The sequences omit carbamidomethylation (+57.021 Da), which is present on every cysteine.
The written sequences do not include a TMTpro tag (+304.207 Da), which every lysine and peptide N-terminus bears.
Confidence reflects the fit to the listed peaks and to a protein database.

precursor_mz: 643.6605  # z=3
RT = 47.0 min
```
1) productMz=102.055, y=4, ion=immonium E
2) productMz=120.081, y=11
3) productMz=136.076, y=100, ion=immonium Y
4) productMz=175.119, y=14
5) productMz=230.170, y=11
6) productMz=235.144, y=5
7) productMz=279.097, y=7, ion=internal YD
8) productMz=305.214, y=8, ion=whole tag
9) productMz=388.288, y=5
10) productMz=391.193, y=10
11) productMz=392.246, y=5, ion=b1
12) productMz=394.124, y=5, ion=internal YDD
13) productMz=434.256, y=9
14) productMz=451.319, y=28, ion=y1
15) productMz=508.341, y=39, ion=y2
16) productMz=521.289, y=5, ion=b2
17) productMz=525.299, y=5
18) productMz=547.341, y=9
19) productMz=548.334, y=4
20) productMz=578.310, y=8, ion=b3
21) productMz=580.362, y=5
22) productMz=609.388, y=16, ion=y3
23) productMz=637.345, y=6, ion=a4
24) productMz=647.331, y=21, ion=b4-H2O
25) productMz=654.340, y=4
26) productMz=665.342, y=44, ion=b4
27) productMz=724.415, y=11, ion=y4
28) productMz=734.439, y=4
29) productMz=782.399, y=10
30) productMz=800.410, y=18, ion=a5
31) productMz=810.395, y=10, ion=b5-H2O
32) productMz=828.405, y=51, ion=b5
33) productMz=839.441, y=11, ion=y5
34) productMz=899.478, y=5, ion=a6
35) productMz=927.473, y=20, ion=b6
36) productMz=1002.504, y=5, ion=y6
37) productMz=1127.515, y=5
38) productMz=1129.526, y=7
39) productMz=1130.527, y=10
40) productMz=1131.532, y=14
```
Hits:
  SEGSYVYDDTGK - 0.99
Mods: only the fixed ones | Molecular formula: C72[13C]14H131N15[15N]4O30 | Theoretical neutral mass: 1927.9660 Da | Mass error: -3.3 ppm | Bonds covered: 11 of 11 | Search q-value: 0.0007 | Order taken from the database: none

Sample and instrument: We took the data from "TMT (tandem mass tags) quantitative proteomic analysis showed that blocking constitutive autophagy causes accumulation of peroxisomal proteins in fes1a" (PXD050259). The biological material was derived from Arabidopsis thaliana. Conditions of this sample: material: seedlings; medium: MS solid medium. The proteins underwent trypsin digestion. Fragmentation by HCD; spectra measured on Q Exactive HF.